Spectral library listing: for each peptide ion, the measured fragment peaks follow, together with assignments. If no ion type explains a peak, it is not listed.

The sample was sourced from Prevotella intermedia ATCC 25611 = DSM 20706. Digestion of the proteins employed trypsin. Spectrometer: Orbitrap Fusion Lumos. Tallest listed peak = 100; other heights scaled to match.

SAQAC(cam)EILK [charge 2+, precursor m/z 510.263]
84.0442	18	imm. E-H2O
84.0806	11	imm. K-NH3
86.0962	22	imm. L/I
101.0708	58	imm. Q
129.1022	28	y1-H2O+
130.0862	17	y1-NH3+
131.0814	100	a2+
133.0430	7	imm. C(cam)
147.1128	44	y1+
159.0764	57	b2+
200.1031	16	internal-AQ
260.1970	27	y2+
287.1349	9	b3+
290.0806	10	internal-C(cam)E
343.1073	14	internal-AC(cam)E-H2O
361.1178	16	internal-AC(cam)E
373.2815	14	y3+
403.1644	11	internal-C(cam)EI
422.2233	59	y7-H2O++
474.2018	13	internal-AC(cam)EI
502.3241	13	y4+
662.3543	37	y5+
733.3909	88	y6+
844.4236	45	y7-NH3+
861.4492	32	y7+
Certainty: confident

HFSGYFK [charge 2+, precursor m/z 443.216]
84.0805	21	imm. K-NH3
110.0711	100	imm. H
120.0806	61	imm. F
129.1021	42	y1-H2O+
130.0861	35	y1-NH3+
136.0756	26	imm. Y
147.1127	44	y1+
257.1400	34	a2+
274.1189	5	internal-FSG-H2O
276.1707	5	y2-H2O+
285.1350	37	b2+
292.1296	5	internal-FSG
294.1816	26	y2+
308.1244	10	internal-SGY
429.1886	13	b4+
564.2574	22	a5+
592.2528	26	b5+
601.2988	17	y5+
748.3676	19	y6+
Certainty: confident